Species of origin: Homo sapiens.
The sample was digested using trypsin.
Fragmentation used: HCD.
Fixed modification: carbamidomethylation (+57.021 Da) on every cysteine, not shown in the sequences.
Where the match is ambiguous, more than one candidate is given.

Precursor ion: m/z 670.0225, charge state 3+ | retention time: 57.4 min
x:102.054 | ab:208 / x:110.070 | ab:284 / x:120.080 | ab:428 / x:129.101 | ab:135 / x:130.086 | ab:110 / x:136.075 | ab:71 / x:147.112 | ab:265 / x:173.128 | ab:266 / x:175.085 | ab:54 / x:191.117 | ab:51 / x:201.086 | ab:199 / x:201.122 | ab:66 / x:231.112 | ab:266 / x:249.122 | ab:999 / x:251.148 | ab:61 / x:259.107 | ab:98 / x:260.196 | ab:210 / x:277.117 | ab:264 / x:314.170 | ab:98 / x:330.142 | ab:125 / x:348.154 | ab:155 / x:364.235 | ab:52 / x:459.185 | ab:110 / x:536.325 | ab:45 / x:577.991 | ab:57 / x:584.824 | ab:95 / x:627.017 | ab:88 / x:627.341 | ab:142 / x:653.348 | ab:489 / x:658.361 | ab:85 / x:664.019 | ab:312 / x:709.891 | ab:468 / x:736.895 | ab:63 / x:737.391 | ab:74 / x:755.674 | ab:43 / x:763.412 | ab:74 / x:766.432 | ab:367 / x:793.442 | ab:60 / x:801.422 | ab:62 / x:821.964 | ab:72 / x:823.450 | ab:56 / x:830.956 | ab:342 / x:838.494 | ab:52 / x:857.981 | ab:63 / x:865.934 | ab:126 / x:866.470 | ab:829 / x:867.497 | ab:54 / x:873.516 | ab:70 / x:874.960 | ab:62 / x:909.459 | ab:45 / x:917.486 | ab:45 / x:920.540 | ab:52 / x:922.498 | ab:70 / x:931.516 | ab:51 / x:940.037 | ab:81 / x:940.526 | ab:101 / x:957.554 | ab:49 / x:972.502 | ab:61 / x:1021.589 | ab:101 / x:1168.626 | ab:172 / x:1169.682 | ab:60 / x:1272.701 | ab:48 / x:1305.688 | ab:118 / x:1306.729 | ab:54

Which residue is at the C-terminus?
K = lysine.

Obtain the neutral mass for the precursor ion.
2007.046 Da, the result of (m/z minus 1.00728) times 3.

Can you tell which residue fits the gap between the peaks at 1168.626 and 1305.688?
Observed difference: 137.062. Matching residue: histidine (H). Residue mass: 137.059.

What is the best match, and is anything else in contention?
EFAEILHFTLRFDELK
Chance of being right: 99%

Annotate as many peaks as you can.
147.112: y1
260.196: y2
1168.626: y9
584.824: y9 2+
1305.688: y10
653.348: y10 2+
709.891: y11 2+
766.432: y12 2+
830.956: y13 2+
866.470: y14 2+
277.117: b2
348.154: b3
129.101: y1-H2O
130.086: y1-NH3
259.107: b2-H2O
330.142: b3-H2O
459.185: b4-H2O
865.934: b14-H2O 2+
102.054: a1
249.122: a2
664.019: parent-H2O 3+
201.086: int AE
251.148: int LH
314.170: int AEI
364.235: int ILH
110.070: H immonium
120.080: F immonium